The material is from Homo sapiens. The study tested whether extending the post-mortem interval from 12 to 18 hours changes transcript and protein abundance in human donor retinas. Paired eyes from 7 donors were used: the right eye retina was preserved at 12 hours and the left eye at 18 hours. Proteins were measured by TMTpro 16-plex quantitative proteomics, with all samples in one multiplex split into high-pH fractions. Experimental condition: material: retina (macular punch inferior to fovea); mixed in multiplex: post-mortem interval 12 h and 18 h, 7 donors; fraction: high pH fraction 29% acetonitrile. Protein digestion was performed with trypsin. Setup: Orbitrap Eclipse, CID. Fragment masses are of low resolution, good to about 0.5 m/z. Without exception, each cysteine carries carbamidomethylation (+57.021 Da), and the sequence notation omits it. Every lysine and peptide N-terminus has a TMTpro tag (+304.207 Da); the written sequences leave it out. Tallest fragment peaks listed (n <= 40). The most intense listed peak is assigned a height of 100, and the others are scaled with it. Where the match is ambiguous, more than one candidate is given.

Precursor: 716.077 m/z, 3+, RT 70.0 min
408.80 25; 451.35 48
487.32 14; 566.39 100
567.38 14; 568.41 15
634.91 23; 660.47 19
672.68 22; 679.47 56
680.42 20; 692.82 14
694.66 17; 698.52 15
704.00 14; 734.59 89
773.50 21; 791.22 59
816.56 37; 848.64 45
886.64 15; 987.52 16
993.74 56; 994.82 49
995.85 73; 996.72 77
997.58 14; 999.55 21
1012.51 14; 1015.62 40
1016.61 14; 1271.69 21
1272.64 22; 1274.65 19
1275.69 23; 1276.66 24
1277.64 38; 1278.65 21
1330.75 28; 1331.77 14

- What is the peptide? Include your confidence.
  NIQIIEWEHLDK (confidence 99%)

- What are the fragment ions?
  y1 (451.35), y2 (566.39), y3 (679.47), y4 (816.56), y4 2+ (408.80), b3 (660.47), b4 (773.50), b5 (886.64), b6 (1015.62), b8 (1330.75), b9 2+ (734.59), b10 2+ (791.22), b11 2+ (848.64), y2 isotope (567.38), y3 isotope (680.42), b6 isotope (1016.61), b8 isotope (1331.77)

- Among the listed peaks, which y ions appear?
  y1, y2, y3 and y4.